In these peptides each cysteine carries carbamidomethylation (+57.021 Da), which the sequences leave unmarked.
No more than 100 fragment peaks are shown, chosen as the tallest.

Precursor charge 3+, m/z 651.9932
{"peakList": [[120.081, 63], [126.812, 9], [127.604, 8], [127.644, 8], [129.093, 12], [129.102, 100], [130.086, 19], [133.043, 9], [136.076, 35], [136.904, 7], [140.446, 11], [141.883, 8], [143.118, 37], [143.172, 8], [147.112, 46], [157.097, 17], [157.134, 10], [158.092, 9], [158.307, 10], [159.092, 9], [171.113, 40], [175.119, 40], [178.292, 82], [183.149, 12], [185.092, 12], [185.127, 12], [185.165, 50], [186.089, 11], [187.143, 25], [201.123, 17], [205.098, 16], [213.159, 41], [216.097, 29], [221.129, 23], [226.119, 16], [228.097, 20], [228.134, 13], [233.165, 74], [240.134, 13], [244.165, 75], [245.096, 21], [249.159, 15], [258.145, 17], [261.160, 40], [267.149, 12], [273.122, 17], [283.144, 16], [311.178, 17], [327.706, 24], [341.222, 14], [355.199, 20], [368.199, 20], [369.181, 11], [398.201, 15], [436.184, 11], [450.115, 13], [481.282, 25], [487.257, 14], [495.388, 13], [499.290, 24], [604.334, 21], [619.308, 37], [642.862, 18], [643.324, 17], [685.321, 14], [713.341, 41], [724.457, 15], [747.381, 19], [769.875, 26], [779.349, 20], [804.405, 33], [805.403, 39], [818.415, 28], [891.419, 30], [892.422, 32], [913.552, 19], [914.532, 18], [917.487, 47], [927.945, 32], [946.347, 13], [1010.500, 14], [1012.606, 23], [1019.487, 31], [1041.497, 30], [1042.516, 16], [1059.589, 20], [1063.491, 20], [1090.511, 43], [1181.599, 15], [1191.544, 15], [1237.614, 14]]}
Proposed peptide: VASSALGMGPQHAMQIAER, probability 99%
Modifications: none
Molecular formula: C81H136N26O26S2
Calculated monoisotopic mass: 1952.9561 Da
Precursor mass error: +0.9 ppm
Intensity explained: 20%
Cleavages seen: 10 of 18
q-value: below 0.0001
Protein: DNA topoisomerase 3-beta-1 (Top3b, Q9Z321)
Order not shown by the fragments: G7-M8, G9-H12, M14-E18
Peak assignments:
713.341	y(13)^2+
171.113	b(2)
175.119	y(1)
805.403	y(15)^2+
143.118	a(2)
619.308	y(11)^2+
892.422	y(17)^2+
927.945	y(18)^2+
818.415	y(7)
769.875	y(14)^2+
747.381	y(6)
258.145	b(3)
398.201	b(5)-H2O
1237.614	y(11)
240.134	b(3)-H2O
158.092	y(1)-NH3

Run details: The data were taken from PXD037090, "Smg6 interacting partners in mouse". The sample was obtained from Mus musculus. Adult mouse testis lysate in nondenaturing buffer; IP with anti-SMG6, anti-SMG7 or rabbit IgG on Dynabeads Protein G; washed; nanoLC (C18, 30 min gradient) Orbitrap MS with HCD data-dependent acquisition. Sample conditions: material: chromatoid body from testis; genotype: Smg6 germ-cell conditional knockout (Ngn3-Cre); extract: DDX4 immunoprecipitation (chromatoid body isolation). Proteolysis: trypsin. Note that the data were acquired on LTQ Orbitrap Elite with HCD fragmentation.